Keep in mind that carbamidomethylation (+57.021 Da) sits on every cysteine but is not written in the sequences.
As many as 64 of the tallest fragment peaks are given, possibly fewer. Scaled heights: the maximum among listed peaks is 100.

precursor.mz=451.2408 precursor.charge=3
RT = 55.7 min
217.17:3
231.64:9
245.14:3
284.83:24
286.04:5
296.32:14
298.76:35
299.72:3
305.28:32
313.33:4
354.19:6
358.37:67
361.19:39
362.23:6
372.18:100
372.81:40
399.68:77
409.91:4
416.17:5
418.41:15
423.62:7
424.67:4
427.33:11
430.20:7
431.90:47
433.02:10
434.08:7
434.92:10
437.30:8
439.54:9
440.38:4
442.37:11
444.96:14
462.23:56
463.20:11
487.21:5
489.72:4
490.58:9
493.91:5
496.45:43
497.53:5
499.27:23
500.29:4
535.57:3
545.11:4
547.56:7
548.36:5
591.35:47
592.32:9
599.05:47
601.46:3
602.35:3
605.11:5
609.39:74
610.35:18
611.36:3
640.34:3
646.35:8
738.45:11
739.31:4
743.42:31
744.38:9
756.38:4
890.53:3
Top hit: GRVWPFFTGER
Posterior probability: 0.99
Mass error: +12.8 ppm
Observed mass: 1350.701 Da
Peaks accounted for: 372.18 = b(6)++, 609.39 = y(5), 462.23 = y(4), 496.45 = b(8)++, 361.19 = y(3), 298.76 = b(5)++, 305.28 = y(5)++, 743.42 = b(6), 499.27 = b(4), 610.35 = y(5) 13C, 418.41 = y(7)-H2O++, 296.32 = y(5)-H2O++ or b(3)-NH3, 427.33 = y(7)++, 463.20 = y(4) 13C, 744.38 = b(6) 13C, 231.64 = y(4)++, 362.23 = y(3) 13C, 756.38 = y(6), 500.29 = b(4) 13C, 313.33 = b(3), 890.53 = b(7)

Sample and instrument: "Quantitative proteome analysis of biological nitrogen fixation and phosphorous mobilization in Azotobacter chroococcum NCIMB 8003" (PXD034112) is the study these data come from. Sample details: organism: Azotobacter chroococcum; strain: NCIMB 8003; material: cells. The proteins underwent trypsin digestion. MS instrument: Orbitrap Fusion | fragmentation: CID. Expect fragment mass errors of up to 0.5 m/z.